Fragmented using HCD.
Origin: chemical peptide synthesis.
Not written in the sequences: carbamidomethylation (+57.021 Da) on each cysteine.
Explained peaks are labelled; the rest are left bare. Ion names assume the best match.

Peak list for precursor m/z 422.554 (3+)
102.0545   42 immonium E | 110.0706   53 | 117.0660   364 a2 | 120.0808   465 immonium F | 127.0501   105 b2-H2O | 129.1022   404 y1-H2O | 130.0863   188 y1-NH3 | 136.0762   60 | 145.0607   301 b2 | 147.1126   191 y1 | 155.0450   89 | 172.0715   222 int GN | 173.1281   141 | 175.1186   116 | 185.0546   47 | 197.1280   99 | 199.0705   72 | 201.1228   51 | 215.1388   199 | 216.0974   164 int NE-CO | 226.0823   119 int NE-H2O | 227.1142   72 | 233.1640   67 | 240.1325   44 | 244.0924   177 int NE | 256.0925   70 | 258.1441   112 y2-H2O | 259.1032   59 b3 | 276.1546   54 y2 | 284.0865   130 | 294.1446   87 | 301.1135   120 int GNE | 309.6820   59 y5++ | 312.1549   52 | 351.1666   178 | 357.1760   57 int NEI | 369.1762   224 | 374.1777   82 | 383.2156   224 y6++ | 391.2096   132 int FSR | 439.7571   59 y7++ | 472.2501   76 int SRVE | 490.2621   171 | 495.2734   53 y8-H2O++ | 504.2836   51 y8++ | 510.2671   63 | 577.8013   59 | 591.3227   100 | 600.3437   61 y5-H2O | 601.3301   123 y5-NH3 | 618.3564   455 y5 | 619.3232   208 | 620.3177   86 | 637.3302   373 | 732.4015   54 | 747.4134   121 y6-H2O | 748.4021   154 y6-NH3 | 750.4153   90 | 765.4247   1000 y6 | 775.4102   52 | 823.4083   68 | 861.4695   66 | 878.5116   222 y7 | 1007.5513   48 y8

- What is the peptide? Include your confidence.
  SGNEIFSRVEK - 99%

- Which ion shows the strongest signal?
  That peak, m/z 765.4247, is y6: the last 6 residues (FSRVEK), charge 1+.

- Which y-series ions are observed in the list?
  y1, y2, y5, y6, y7 and y8.

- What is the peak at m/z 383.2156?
  What appears at m/z 383.2156 is y6++, namely the last 6 residues (FSRVEK), charge 2+.

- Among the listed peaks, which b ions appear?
  b2 and b3.